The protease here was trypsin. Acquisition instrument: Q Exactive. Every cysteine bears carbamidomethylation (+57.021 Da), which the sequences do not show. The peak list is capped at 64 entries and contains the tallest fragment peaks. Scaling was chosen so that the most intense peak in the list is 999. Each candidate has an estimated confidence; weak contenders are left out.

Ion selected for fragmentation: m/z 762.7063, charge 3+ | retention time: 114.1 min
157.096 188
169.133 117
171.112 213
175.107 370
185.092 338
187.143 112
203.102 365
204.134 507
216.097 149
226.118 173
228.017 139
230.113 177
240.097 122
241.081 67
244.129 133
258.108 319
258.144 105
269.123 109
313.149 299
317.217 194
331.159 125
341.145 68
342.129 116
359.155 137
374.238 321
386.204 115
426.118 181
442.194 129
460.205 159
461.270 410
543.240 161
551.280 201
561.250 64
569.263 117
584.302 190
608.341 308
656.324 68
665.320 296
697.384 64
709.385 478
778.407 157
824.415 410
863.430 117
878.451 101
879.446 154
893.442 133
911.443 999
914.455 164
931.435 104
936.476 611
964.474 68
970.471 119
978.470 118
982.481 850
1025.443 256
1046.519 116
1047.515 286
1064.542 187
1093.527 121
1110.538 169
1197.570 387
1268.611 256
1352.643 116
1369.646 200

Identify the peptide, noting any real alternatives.
TTQETIDKTASQASDTFSGIGK
Probability correct: 99%

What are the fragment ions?
171.112	internal GI
175.107	a2
185.092	b2-H2O
203.102	b2
204.134	y2
216.097	internal SQ
230.113	internal TQ
240.097	internal QE-H2O
244.129	internal DK
258.108	internal QE
258.144	internal SGI
313.149	b3-H2O
317.217	y3
331.159	b3
341.145	internal TQE-H2O
359.155	internal TQE
374.238	y4
442.194	b4-H2O
460.205	b4
461.270	y5
543.240	b5-H2O
561.250	b5
608.341	y6
656.324	b6-H2O
709.385	y7
824.415	y8
863.430	y17 2+
893.442	y9-H2O
911.443	y9
964.474	y10-H2O
978.470	y19 2+
982.481	y10
1110.538	y11
1197.570	y12
1268.611	y13
1369.646	y14

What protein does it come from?
Adipose specific 2 (C10orf116, F7H4Y0, Macaca mulatta), residues 49 to 70; number of other genes with the same peptide: 1.